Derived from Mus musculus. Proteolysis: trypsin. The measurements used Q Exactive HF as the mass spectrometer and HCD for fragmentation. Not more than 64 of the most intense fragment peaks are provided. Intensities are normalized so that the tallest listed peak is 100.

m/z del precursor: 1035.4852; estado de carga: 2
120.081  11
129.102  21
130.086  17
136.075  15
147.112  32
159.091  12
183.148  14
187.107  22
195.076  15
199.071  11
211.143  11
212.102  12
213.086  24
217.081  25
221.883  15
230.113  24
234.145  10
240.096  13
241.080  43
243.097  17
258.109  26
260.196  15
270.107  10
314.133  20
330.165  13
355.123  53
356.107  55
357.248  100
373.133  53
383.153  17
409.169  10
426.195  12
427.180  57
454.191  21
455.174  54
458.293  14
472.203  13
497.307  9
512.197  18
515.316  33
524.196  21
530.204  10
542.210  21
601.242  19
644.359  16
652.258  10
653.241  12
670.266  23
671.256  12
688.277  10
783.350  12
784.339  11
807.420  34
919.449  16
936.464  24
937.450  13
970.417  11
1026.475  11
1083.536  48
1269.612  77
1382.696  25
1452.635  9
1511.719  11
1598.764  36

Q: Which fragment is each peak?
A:
147.112	y1 +K
260.196	y2 +L
357.248	y3 +P
458.293	y4 +T
515.316	y5 +G
644.359	y6 +E
807.420	y7 +Y
936.464	y8 +E
1083.536	y9 +F
1269.612	y10 +W
1382.696	y11 +I
1598.764	y13 +SE
258.109	b2 +QE
373.133	b3 +D
472.203	b4 +V
688.277	b6 +SE
129.102	y1-H2O
130.086	y1-NH3
497.307	y5-H2O
240.096	b2-H2O
241.080	b2-NH3
355.123	b3-H2O
356.107	b3-NH3
454.191	b4-H2O
455.174	b4-NH3
542.210	b5-NH3
670.266	b6-H2O
783.350	b7-H2O
784.339	b7-NH3
970.417	b8-NH3
230.113	a2
1026.475	p-H2O^2
183.148	internal PL-CO
187.107	internal VS
199.071	internal SE-H2O
211.143	internal PL
217.081	internal SE
330.165	internal SEI
120.081	Imm-F
136.075	Imm-Y
159.091	Imm-W

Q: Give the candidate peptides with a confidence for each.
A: QEDVSEIWFEYEGTPLK (secure, 99%)

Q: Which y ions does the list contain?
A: y1, y2, y3, y4, y5, y6, y7, y8, y9, y10, y11 and y13.